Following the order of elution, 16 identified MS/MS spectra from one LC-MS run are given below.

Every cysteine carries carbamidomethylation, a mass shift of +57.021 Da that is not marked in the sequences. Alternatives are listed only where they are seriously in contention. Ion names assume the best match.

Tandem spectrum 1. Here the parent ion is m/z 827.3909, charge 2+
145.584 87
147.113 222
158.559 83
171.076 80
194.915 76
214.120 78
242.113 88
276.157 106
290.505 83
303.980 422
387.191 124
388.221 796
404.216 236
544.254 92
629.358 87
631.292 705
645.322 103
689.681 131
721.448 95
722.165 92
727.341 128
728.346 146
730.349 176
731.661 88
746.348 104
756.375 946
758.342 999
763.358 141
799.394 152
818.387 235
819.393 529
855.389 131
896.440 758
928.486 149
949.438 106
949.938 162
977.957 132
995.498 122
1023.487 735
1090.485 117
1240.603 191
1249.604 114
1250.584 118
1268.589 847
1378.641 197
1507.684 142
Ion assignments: 758.342 = b8 | 896.440 = y8 | 1023.487 = b11 | 631.292 = y5 | 818.387 = precursor-H2O(2+) | 147.113 = y1 | 1378.641 = b14 | 730.349 = a8 | 799.394 = y7 | 1507.684 = b15 | 855.389 = b9 | 387.191 = y3-H2O | 995.498 = a11 | 1249.604 = b13 | 276.157 = y2
Top hit: REAGSEGAPPAPEEEK
Assignment confidence: 0.90
Molecular formula: C68H108N20O28
Species: Bos taurus

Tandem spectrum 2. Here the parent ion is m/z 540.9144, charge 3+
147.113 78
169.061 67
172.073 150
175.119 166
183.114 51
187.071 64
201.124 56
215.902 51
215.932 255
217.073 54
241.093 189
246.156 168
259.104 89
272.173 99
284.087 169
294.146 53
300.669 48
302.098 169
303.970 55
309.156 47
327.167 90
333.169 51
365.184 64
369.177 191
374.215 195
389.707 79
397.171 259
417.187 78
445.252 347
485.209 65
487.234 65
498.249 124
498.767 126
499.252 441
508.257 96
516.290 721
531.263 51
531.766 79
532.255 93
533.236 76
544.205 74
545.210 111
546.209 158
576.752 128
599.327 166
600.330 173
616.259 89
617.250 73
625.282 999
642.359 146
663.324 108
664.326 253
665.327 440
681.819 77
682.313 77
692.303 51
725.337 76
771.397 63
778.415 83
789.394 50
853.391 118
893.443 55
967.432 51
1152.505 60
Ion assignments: 625.282 = y11(2+) | 241.093 = b3-H2O | 172.073 = b2 | 576.752 = y10(2+) | 259.104 = b3 | 147.113 = y1 | 681.819 = y12(2+) | 682.313 = b8-H2O | 533.236 = y9(2+) | 725.337 = y13(2+) | 1152.505 = y10
Top hit: GNSLPSSGEACREEK
Assignment confidence: 0.90
Molecular formula: C63H105N21O27S
Species: Bos taurus

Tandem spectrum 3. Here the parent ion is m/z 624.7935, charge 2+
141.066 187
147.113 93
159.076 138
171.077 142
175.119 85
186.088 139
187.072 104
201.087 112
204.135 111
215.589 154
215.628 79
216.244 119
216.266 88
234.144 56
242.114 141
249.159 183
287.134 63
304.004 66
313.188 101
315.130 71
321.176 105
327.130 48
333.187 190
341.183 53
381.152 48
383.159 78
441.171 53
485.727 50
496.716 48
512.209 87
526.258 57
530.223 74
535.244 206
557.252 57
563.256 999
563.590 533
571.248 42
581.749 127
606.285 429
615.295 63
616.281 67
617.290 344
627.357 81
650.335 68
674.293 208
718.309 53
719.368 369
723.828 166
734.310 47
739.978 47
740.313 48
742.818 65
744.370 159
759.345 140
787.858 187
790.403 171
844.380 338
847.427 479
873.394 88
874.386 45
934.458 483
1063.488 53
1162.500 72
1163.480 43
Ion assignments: 934.458 = y10 | 847.427 = y9 | 606.285 = y6 | 719.368 = y7 | 535.244 = y5 | 333.187 = y3 | 790.403 = y8 | 186.088 = b3 | 313.188 = GALA internal | 512.209 = b7-H2O | 175.119 = y1 | 530.223 = b7 | 315.130 = b4 | 616.281 = precursor-NH3(2+) | 287.134 = a4 | 441.171 = b6-H2O | 1063.488 = y11
Top hit: GGAESGALASDGTR
Assignment confidence: 0.99
Molecular formula: C48H81N17O22
Species: Bos taurus

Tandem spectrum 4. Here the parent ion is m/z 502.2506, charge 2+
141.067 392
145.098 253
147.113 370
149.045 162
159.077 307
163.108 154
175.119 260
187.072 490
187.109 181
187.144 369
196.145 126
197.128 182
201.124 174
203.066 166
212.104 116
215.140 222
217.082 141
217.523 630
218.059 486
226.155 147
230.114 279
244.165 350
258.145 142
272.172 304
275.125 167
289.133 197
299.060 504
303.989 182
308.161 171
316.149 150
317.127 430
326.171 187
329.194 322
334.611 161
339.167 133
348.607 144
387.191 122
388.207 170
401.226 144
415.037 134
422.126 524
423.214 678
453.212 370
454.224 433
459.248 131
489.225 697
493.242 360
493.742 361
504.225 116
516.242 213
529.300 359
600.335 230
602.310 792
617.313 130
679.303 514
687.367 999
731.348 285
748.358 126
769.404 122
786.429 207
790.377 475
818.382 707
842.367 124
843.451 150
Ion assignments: 687.367 = y7 | 218.059 = b2 | 317.127 = b3 | 147.113 = y1 | 493.742 = precursor-H2O(2+) 13C | 493.242 = precursor-H2O(2+) | 529.300 = y5 | 244.165 = y2 | 600.335 = y6 | 786.429 = y8 | 289.133 = a3 | 843.451 = y9 | 226.155 = y2-H2O | 258.145 = VSA internal | 769.404 = y8-NH3
Top hit: CGVSAPTSPK
Assignment confidence: 0.90
Molecular formula: C41H70N12O15S
Species: Bos taurus

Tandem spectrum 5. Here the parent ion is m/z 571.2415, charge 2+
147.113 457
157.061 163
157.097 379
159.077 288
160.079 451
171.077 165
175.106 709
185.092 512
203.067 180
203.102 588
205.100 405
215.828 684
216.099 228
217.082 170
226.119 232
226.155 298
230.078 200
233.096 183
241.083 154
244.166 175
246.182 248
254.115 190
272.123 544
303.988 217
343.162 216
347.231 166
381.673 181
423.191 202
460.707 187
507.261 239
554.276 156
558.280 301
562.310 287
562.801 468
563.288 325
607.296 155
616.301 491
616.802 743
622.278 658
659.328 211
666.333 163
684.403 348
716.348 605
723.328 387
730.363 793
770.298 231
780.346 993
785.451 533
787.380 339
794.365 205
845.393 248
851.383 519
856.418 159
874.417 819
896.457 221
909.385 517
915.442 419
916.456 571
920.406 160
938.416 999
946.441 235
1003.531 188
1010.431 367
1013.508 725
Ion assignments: 730.363 = y6-CH4SO | 909.385 = y7 | 147.113 = y1 | 205.100 = a2 | 1010.431 = y8 | 845.393 = y7-CH4SO | 946.441 = y8-CH4SO | 794.365 = y6 | 423.191 = y3 | 233.096 = b2
Top hit: MTDEEIM[+15.9949]EK
Assignment confidence: 0.90
Molecular formula: C45H76N10O20S2
Species: Bos taurus
Probable co-eluting peptide: TTSAGTGGM[+15.9949]WR (2+), giving 203.102 = b2 | 622.278 = y5 | 723.328 = y6 | 780.346 = y7 | 851.383 = y8 | 938.416 = y9

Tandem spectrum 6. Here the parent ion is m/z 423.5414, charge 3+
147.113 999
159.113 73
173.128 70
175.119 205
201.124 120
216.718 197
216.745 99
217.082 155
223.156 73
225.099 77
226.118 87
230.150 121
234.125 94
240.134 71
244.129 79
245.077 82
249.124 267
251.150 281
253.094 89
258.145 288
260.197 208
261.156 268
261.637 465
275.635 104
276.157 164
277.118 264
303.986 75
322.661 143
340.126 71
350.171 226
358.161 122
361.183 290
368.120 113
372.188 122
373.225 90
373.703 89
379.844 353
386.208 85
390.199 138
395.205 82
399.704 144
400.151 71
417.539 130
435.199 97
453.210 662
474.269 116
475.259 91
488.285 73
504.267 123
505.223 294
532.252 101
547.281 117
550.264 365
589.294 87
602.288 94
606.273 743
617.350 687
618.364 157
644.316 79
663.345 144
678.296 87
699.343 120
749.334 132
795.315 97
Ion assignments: 147.113 = y1 | 606.273 = y5 | 453.210 = b4 | 550.264 = b5 | 505.223 = y4 | 251.150 = b2 | 261.156 = y2 | 217.082 = TD internal | 663.345 = b6 | 399.704 = y7-H2O(2+) | 390.199 = y3 | 417.539 = precursor-H2O(3+) | 372.188 = y3-H2O | 275.635 = b5(2+) | 532.252 = b5-H2O | 435.199 = b4-H2O | 253.094 = HD internal | 245.077 = DE internal | 244.129 = y2-NH3 | 225.099 = HD-CO internal | 223.156 = a2 | 340.126 = HDS internal
Top hit: LHDSPLTDENK
Assignment confidence: 0.99
Molecular formula: C53H85N15O21
Species: Bos taurus

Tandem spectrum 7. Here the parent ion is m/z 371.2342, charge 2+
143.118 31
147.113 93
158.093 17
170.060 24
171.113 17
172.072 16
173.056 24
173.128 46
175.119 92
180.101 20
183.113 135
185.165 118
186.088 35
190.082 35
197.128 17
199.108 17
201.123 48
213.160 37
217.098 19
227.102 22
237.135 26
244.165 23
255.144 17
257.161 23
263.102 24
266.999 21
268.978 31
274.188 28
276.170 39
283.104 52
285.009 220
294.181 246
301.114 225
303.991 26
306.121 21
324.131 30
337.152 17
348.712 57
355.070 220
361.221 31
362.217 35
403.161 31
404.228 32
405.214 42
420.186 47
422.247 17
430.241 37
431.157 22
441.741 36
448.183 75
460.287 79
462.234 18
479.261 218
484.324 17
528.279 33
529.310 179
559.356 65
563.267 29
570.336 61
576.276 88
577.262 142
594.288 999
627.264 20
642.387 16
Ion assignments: 529.310 = y5 | 185.165 = a2 | 175.119 = y1 | 430.241 = y4 | 213.160 = b2 | 158.093 = y1-NH3 | 255.144 = y2-NH3 | 642.387 = y6
Top hit: VIVGTPR
Assignment confidence: 0.90
Molecular formula: C33H60N10O9
Species: Bos taurus

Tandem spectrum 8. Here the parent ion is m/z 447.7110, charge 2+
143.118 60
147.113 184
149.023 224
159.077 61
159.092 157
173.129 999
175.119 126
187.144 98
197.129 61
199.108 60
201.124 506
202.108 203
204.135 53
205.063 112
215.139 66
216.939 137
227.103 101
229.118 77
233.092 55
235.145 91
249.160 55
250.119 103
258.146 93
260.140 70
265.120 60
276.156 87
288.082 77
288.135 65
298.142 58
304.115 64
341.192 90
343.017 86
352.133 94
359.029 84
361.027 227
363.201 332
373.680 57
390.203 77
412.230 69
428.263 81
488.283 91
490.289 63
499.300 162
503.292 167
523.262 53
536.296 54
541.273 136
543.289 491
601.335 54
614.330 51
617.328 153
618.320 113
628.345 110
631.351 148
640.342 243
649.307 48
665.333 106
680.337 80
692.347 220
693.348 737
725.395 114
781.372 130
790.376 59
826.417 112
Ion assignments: 543.289 = y5 | 175.119 = y1 | 205.063 = b2 | 352.133 = b3 | 288.135 = b3-CH4SO
Top hit: M[+15.9949]GFPEAAR
Assignment confidence: 0.90
Molecular formula: C38H59N11O12S
Species: Bos taurus

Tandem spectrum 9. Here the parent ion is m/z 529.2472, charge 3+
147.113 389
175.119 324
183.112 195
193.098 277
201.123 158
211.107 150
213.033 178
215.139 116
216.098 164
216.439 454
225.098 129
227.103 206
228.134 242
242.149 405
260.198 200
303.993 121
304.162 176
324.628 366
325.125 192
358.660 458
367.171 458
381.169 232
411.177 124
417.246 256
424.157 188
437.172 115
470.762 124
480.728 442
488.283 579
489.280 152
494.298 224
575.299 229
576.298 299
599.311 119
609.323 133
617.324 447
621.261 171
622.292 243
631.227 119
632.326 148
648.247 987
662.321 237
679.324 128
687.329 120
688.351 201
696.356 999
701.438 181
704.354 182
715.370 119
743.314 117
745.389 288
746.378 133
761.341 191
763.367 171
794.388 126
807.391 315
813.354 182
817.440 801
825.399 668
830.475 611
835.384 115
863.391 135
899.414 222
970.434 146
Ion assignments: 696.356 = y6 | 648.247 = b6 | 825.399 = y7 | 147.113 = y1 | 324.628 = b6(2+) | 807.391 = y7-H2O | 381.169 = b7(2+) | 494.298 = y4 | 260.198 = y2 | 424.157 = HDGN internal | 609.323 = y5 | 225.098 = b2 | 679.324 = y6-NH3 | 631.227 = b6-NH3
Top hit: SHHDGNIESDSFLK
Assignment confidence: 0.99
Molecular formula: C67H100N20O25
Species: Bos taurus

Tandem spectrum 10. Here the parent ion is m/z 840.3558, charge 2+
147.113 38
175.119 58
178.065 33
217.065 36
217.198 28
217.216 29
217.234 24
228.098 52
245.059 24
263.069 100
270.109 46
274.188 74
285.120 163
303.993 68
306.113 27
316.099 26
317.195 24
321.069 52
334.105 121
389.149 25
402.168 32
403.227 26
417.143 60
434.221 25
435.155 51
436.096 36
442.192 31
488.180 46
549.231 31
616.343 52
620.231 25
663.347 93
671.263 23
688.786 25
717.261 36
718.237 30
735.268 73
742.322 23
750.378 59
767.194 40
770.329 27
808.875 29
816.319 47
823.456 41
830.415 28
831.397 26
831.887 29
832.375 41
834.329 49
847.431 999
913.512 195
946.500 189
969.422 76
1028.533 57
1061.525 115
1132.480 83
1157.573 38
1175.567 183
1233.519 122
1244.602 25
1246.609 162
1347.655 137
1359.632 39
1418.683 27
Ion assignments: 913.512 = y9 | 175.119 = y1 | 1028.533 = y10 | 616.343 = y6 | 321.069 = b2 | 767.194 = b6 | 1359.632 = y13 | 1157.573 = y11 | 436.096 = b3 | 1244.602 = y12 | 317.195 = y3
Top hit: CCDSEDPTVLADAAR
Assignment confidence: 0.90
Molecular formula: C65H106N20O28S2
Species: Bos taurus

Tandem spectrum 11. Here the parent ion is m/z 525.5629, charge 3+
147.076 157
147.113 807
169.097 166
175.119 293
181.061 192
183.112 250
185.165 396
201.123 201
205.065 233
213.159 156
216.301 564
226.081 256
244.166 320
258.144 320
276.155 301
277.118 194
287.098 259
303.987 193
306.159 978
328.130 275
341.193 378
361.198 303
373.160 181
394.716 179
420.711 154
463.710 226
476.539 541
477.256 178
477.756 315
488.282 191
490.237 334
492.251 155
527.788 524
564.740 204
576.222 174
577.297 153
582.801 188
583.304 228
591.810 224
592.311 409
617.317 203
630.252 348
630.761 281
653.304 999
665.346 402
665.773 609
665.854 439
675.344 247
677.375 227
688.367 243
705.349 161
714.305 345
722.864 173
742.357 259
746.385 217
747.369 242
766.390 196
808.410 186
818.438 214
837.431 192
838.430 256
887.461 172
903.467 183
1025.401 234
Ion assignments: 306.159 = y2 | 665.773 = y11(2+) | 476.539 = y12(3+) | 630.252 = y10(2+) | 714.305 = y12(2+) | 175.119 = y1 | 463.710 = y7(2+) | 564.740 = y9(2+)
Top hit: FPAMSDAYDRDMR
Assignment confidence: 0.99
Molecular formula: C66H99N19O22S2

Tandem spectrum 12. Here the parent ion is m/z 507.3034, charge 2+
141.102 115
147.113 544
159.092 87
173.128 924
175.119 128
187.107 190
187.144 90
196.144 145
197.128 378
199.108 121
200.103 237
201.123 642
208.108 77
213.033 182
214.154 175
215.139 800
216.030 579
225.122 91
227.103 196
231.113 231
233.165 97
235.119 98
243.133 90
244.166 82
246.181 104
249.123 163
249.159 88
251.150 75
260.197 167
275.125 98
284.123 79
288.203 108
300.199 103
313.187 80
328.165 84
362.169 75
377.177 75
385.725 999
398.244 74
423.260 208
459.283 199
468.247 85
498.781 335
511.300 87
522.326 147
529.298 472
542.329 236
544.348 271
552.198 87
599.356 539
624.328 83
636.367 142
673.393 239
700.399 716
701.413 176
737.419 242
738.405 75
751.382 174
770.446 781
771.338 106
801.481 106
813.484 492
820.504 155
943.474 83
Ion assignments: 173.128 = a2 | 700.399 = y7 | 201.123 = b2 | 147.113 = y1 | 599.356 = y6 | 813.484 = y8 | 542.329 = y5 | 260.197 = y2 | 398.244 = y8-H2O(2+)
Top hit: SLLTGPGQLK
Assignment confidence: 0.99
Molecular formula: C45H80N12O14
Species: Bos taurus
Probable co-eluting peptide: EFTNVYIK (2+), giving 423.260 = y3 | 522.326 = y4 | 636.367 = y5 | 737.419 = y6

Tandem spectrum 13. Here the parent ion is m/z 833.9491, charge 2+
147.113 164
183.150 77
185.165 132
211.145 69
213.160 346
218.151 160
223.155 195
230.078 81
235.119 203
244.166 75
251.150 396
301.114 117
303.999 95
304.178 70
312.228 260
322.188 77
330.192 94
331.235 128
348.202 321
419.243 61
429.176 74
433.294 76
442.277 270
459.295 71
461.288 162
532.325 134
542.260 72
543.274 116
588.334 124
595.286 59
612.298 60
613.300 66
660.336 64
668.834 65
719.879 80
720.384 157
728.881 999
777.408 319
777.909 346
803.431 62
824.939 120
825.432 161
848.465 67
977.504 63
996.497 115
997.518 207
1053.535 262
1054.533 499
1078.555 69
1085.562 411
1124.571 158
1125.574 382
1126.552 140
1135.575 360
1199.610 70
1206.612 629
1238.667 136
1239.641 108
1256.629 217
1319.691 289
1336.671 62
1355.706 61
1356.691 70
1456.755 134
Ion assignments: 728.881 = y13(2+) | 1206.612 = y11 | 251.150 = HL internal | 1135.575 = y10 | 777.909 = y14(2+) 13C | 348.202 = b3 | 777.408 = y14(2+) | 1319.691 = y12 | 235.119 = PH internal | 223.155 = HL-CO internal | 147.113 = y1 | 461.288 = b4 | 825.432 = precursor-NH3(2+) | 218.151 = y2 | 532.325 = b5 | 1456.755 = y13 | 331.235 = y3 | 824.939 = precursor-H2O(2+) | 330.192 = b3-H2O | 719.879 = y13-H2O(2+) | 183.150 = a2 | 322.188 = HLA internal | 433.294 = a4 | 459.295 = y4 | 1078.555 = y9 | 211.145 = b2 | 848.465 = y7 | 668.834 = b12(2+) | 977.504 = y8 | 1336.671 = b12 | 419.243 = PHLA internal
Top hit: IPHLAGTEQNFQLAK
Assignment confidence: 0.99
Molecular formula: C75H119N21O22
Species: Bos taurus
Probable co-eluting peptide: DGGAQLAGPAAEADPLGR (2+), giving 230.078 = b3 | 301.114 = b4 | 429.176 = b5 | 442.277 = y4 | 542.260 = b6 | 1053.535 = y11 | 1124.571 = y12

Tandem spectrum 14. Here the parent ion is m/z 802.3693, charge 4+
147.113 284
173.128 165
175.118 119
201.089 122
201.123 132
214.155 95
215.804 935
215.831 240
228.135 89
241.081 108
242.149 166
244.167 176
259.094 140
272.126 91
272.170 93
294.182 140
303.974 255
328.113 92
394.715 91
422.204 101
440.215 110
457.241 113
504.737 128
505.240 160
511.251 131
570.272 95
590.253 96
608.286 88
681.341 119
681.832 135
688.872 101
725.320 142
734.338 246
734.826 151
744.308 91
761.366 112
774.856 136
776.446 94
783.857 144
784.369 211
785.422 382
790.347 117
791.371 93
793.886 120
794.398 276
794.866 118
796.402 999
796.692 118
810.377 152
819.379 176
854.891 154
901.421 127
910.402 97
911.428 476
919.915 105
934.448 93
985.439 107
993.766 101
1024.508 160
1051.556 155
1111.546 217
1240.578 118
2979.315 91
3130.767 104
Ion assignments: 796.402 = y6 | 911.428 = y7 | 147.113 = y1 | 734.338 = b15(2+) | 1111.546 = y9 | 819.379 = b17(2+) | 242.149 = b2 | 173.128 = LS-CO internal | 1024.508 = y8 | 505.240 = b10(2+) 13C | 854.891 = b18(2+) | 810.377 = b17-H2O(2+) | 783.857 = b16(2+) | 725.320 = b15-H2O(2+) | 294.182 = y2 | 259.094 = EE internal | 774.856 = b16-H2O(2+) | 201.123 = LS internal | 511.251 = b5-NH3 | 504.737 = b10(2+) | 201.089 = AE internal | 1240.578 = y10 | 457.241 = b4 | 440.215 = b4-NH3 | 241.081 = EE-H2O internal | 910.402 = b19-H2O(2+) | 214.155 = a2 | 272.126 = DGV internal | 228.135 = GVA internal
Top hit: QLSQAAASNHSAEDGVAAEEESLDPNQYFK
Assignment confidence: 0.90
Molecular formula: C135H204N38O53

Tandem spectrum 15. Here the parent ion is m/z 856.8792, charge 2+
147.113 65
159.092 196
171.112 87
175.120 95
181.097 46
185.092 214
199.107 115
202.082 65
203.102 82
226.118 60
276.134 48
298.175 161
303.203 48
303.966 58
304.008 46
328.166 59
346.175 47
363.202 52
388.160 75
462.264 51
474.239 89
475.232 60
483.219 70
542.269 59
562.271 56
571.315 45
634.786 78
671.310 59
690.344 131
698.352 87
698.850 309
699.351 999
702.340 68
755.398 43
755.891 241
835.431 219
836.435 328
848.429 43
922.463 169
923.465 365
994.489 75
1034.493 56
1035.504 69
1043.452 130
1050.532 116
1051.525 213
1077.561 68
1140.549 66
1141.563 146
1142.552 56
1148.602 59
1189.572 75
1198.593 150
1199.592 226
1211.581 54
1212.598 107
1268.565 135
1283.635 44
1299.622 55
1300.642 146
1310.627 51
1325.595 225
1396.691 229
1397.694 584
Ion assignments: 1325.595 = y11 | 159.092 = imm. W | 1268.565 = y10 | 1043.452 = y8 | 175.120 = y1 | 634.786 = y10(2+) | 388.160 = b3 | 202.082 = b2 | 671.310 = y5 | 542.269 = y4
Top hit: NSWGPQWGEEGYFR
Assignment confidence: 0.90
Molecular formula: C79H101N21O23
Species: Bos taurus

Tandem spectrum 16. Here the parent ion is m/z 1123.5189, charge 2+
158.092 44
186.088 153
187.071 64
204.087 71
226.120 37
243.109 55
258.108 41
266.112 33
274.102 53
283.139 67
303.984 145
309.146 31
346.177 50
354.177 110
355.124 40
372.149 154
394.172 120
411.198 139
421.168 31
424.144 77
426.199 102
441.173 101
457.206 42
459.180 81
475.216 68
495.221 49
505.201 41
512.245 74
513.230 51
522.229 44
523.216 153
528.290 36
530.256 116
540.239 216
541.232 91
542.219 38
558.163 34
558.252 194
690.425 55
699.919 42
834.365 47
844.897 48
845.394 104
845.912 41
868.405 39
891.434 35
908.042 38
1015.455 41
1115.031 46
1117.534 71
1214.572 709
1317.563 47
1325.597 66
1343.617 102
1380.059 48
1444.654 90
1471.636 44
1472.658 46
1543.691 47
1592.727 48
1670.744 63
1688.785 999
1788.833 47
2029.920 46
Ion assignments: 1688.785 = y14 | 1214.572 = y10 | 540.239 = b6-H2O | 558.252 = b6 | 372.149 = b4 | 186.088 = b2 | 530.256 = a6 | 1343.617 = y11 | 441.173 = b5-H2O | 541.232 = b6-NH3 | 1444.654 = y12 | 459.180 = b5 | 1117.534 = y9 | 475.216 = PFTE internal | 1325.597 = y11-H2O | 187.071 = GE internal | 243.109 = b3 | 274.102 = GES internal | 346.177 = PFT internal | 844.897 = y14(2+) | 158.092 = a2 | 258.108 = AGE internal | 355.124 = b4-NH3 | 528.290 = y4 | 891.434 = y7
Top hit: NAGESVPFTEPPESFEFYAK
Assignment confidence: 0.99
Molecular formula: C104H144N22O34
Species: Bos taurus

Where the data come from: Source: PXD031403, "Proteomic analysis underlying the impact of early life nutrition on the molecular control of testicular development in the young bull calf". Source organism: Bos taurus. Enzymatic digestion was performed using trypsin. MS/MS on Q Exactive, fragmentation by HCD.